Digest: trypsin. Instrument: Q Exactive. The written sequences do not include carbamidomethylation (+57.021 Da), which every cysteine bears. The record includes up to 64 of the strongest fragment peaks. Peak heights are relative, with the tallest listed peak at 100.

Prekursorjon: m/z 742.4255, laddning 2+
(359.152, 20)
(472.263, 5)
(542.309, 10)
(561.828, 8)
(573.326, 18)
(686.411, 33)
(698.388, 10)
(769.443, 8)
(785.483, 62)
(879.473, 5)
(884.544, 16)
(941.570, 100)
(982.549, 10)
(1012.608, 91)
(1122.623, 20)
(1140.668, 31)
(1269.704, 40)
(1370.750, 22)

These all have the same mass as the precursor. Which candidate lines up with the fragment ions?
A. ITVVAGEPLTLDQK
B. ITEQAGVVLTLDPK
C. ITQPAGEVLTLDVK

Option B: ITEQAGVVLTLDPK.

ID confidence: 99%
Annotated peaks:
941.570: y(9)
1012.608: y(10)
785.483: y(7)
1269.704: y(12)
686.411: y(6)
1140.668: y(11)
1370.750: y(13)
573.326: y(5)
884.544: y(8)
561.828: y(11)-H2O²⁺